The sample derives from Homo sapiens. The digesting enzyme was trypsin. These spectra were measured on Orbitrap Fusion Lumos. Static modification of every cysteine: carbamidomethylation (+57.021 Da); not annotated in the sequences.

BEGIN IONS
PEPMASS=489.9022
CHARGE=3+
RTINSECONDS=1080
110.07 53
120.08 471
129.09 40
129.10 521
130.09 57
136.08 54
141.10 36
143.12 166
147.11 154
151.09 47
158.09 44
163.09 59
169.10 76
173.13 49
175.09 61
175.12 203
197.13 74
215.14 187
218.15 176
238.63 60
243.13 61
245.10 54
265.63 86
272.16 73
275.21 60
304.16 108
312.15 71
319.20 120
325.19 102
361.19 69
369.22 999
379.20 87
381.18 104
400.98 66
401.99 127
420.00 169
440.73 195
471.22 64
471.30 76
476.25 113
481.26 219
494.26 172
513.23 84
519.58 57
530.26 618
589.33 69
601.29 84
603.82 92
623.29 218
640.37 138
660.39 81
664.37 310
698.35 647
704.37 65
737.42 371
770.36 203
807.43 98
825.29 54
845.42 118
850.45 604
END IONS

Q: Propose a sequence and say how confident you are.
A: KSYPM(+15.99)FPAPEER (confidence 99%)

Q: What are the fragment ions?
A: 120.08 imm. F, 136.08 imm. Y, 158.09 y1-NH3, 175.12 y1, 238.63 b4²⁺, 265.63 y4²⁺, 304.16 y2, 312.15 b5²⁺, 361.19 b3-H2O, 379.20 b3, 476.25 b4, 513.23 y4-NH3, 530.26 y4, 601.29 y5, 623.29 b5, 698.35 y6, 770.36 b6, 845.42 y7